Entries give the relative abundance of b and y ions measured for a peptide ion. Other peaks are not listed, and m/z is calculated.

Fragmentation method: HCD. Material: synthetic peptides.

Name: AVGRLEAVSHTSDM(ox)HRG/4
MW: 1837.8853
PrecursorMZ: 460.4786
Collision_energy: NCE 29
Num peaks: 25
171.113 8 b2
228.134 1 b3
232.140 1 y2
258.621 3 y4++
319.472 1 y8+++
348.482 1 y9+++
359.650 1 y6++
369.199 3 y3
410.174 4 y7++
478.704 5 y8++
516.235 3 y4
522.220 8 y9++
537.927 1 y14+++
556.934 100 y15+++
571.754 2 y10++
589.957 32 y16+++
607.273 4 y11++
626.362 6 b6
631.262 2 y5
662.336 3 b13++
697.399 4 b7
718.294 7 y6
728.336 1 y13++
819.341 8 y7
956.400 1 y8

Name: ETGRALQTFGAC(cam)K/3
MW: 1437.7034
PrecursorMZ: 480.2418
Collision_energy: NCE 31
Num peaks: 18
147.113 14 y1
231.098 2 b2
291.639 11 y5++
307.143 47 y2
378.181 16 y3
435.202 100 y4
444.220 3 b4
462.734 2 y8++
498.253 18 y9++
515.257 6 b5
576.303 2 y10++
582.270 49 y5
604.814 25 y11++
628.341 15 b6
655.338 11 y12++
683.318 53 y6
756.400 10 b7
857.448 6 b8

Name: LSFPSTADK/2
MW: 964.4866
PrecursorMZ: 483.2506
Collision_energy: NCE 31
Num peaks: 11
147.113 3 y1
201.123 19 b2
262.140 4 y2
309.658 26 y6++
333.177 6 y3
383.193 13 y7++
434.225 9 y4
521.257 16 y5
618.309 100 y6
765.378 29 y7
852.410 28 y8

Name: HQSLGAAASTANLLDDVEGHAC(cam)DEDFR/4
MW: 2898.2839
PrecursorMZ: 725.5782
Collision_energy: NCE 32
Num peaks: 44
175.119 14 y1
262.135 3 b5++
266.125 15 b2
297.653 9 b6++
322.187 100 y2
333.172 35 b7++
353.157 4 b3
368.690 28 b8++
412.206 6 b9++
437.214 9 y3
466.241 13 b4
523.262 19 b5
525.209 9 y8++
553.720 9 y9++
555.270 3 b12++
566.257 15 y4
594.299 56 b6
611.812 21 b13++
618.241 10 y10++
665.337 82 b7
667.775 16 y11++
681.284 8 y5
736.374 48 b8
782.802 50 y13++
823.406 10 b9
839.344 81 y14++
841.315 21 y6
895.886 20 y15++
912.352 32 y7
924.453 6 b10
952.908 26 y16++
994.477 3 b20++
995.490 7 b11
1038.950 10 y18++
1049.411 10 y8
1082.466 5 y19++
1106.432 29 y9
1109.533 17 b12
1222.617 4 b13
1235.475 21 y10
1334.543 5 y11
1449.570 5 y12
1564.597 10 y13
1677.681 3 y14